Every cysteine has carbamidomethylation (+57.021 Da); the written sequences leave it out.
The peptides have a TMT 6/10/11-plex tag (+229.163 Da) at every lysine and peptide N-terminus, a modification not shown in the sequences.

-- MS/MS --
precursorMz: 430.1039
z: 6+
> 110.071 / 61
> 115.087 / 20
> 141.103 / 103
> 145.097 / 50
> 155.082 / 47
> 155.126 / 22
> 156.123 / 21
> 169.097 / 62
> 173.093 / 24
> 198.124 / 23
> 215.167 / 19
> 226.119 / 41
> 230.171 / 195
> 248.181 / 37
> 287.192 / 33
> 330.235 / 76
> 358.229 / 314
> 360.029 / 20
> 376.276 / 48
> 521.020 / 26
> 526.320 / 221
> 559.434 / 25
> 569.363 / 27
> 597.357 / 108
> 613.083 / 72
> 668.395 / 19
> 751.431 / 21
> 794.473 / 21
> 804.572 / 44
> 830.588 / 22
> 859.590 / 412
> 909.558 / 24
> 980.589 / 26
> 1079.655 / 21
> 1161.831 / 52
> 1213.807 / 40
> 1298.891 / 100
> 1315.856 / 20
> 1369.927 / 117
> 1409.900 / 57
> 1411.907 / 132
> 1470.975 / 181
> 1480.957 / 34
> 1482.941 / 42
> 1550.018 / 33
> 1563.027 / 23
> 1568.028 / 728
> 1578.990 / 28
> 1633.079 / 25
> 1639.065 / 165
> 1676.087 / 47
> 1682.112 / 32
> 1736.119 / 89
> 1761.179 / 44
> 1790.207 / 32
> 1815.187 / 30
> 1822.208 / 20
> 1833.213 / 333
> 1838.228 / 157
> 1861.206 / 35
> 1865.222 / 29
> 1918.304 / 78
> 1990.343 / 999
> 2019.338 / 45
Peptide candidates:
1. GAPAAATAPAPTAHKAKK: high
Chemical formula: C105[13C]16H203N27[15N]4O29
Theoretical neutral mass: 2574.5781 Da
Matched intensity: 43%
Cleavages seen: 14 of 17
Organism: Homo sapiens
Order not shown by the fragments: P3-A4, T7-A8, A16-K17
Labelled peaks:
ion	m/z
immonium H	110.071
cleaved tag	230.171
b1	287.192
a2	330.235
b2	358.229
y1	376.276
b4	526.320
a5	569.363
b5	597.357
b6	668.395
b7-H2O	751.431
y3	804.572
y4	1161.831
y5	1298.891
y6	1369.927
y7	1470.975
y8-H2O	1550.018
y8	1568.028
y9	1639.065
y10	1736.119

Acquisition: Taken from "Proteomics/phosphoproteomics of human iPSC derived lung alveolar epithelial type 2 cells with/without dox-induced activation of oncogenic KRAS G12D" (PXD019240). Taxon: Homo sapiens. Conditions of this sample: strain: iPSC line with NKX2-1 GFP and SFTPC tdTomato reporters; material: iPSC-derived alveolar epithelial type 2 cells; genotype: doxycycline-inducible KRAS G12D in AAVS1; extract: whole proteome; tmt mix: doxycycline vs vehicle. Enzyme used for proteolysis: trypsin. Instrument used: Q Exactive HF-X. These are deconvoluted peaks, so an ion of higher charge, the precursor included, can appear at its 1+ m/z.